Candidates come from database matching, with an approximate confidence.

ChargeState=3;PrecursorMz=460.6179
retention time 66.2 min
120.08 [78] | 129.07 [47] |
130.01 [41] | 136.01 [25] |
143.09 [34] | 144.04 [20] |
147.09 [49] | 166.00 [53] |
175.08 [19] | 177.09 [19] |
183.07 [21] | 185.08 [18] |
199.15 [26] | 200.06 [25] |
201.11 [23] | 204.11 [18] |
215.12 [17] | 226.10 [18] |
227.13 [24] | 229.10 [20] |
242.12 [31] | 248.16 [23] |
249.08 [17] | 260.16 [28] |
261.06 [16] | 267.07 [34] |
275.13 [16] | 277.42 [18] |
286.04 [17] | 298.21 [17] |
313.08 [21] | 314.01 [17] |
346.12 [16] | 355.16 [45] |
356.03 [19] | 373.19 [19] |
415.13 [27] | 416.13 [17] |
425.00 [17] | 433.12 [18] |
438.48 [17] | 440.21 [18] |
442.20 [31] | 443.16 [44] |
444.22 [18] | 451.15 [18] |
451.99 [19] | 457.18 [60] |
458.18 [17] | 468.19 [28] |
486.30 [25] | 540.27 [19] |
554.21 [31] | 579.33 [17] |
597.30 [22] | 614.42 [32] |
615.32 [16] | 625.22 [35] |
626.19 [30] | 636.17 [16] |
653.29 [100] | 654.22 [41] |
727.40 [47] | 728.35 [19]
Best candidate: [+57.0215]-NREPVIQLLLK
Posterior probability: 70%
Also possible: NRE[+57.0215]PVIQLLLK (prob. 15%)
Positional isomers that this scan does not fully resolve.
Matched peaks, assuming the first: {"129.07": "y1-H2O", "147.09": "y1", "229.10": "b3++", "242.12": "y2-H2O", "260.16": "y2", "373.19": "y3", "457.18": "b3", "458.18": "b3 isotope", "486.30": "y4", "554.21": "b4", "614.42": "y5", "615.32": "y5 isotope", "653.29": "b5", "654.22": "b5 isotope", "727.40": "y6", "728.35": "y6 isotope"}

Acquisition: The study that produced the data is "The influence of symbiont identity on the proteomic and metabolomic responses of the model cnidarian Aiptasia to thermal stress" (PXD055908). Organism: Exaiptasia diaphana. Enzymatic digestion was performed using trypsin. Acquired on Orbitrap Fusion Lumos with HCD. Fragment m/z values are accurate only to about 0.5.